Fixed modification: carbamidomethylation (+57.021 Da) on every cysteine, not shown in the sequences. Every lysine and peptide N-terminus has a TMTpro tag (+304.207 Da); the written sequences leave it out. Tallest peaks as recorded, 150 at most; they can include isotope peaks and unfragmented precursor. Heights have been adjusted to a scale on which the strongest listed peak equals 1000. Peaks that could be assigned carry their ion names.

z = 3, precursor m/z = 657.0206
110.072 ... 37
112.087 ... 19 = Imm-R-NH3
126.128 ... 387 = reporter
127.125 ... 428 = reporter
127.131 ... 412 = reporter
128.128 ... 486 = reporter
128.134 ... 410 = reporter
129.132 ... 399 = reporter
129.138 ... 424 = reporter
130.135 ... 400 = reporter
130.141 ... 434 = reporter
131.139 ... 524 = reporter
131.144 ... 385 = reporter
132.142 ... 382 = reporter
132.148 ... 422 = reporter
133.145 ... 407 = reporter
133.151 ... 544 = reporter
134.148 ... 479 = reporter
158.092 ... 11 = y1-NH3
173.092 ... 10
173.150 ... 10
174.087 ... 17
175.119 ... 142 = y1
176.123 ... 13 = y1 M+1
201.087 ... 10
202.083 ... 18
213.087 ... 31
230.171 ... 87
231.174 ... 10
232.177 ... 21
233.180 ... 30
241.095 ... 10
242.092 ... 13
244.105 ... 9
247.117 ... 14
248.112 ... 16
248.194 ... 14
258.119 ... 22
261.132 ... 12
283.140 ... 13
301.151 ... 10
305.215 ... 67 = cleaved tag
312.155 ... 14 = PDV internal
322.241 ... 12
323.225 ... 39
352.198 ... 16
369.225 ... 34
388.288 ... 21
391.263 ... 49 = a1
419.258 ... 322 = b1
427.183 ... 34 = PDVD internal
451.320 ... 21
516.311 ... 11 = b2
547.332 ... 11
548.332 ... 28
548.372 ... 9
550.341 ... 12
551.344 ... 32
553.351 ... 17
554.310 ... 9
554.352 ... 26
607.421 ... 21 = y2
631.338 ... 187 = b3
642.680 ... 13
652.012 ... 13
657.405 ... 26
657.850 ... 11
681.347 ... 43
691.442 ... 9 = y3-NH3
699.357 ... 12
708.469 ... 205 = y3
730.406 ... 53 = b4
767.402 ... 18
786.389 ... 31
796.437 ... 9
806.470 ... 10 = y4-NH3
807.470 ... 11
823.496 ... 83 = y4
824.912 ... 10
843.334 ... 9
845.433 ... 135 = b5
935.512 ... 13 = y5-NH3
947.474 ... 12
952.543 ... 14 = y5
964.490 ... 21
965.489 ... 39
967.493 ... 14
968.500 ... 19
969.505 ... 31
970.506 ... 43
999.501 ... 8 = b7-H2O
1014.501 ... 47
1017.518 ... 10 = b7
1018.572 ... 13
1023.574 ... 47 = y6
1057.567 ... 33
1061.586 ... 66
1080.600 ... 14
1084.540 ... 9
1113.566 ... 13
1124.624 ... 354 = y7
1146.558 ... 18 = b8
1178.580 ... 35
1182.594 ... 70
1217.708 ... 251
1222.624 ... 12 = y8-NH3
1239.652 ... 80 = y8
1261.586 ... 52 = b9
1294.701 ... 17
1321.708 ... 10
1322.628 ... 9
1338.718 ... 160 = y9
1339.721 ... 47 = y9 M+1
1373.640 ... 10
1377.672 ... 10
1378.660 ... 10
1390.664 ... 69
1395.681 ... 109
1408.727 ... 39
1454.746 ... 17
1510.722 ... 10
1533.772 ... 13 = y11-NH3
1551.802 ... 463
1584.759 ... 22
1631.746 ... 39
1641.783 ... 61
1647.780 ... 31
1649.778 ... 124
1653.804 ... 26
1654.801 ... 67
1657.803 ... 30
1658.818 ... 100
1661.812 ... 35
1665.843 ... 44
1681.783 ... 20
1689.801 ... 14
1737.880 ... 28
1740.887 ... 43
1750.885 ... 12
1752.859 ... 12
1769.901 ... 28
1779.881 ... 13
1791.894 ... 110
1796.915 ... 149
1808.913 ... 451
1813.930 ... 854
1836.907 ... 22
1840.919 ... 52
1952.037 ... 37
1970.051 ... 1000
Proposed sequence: NPDVDTAEDTKR
Probability correct: 0.99
Other candidates: nothing close
Modifications: only the fixed ones
Chemical formula: C70[13C]14H139N19[15N]4O30
Calculated mass: 1968.0409 Da
Matched intensity: 61%
Bonds covered: 11 of 11
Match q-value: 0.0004
Protein: CapZ-interacting protein (RCSD1, A0A9F2R2B1)
Position in protein: 231-242
Precursor neutral mass: 1968.040 Da
Order not shown by the fragments: none

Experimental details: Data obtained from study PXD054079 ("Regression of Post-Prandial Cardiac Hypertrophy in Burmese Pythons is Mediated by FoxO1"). Organism of origin: Python bivittatus. enzyme=trypsin. For these measurements the instrument was Q Exactive HF-X. These are deconvoluted peaks, so an ion of higher charge, the precursor included, can appear at its 1+ m/z.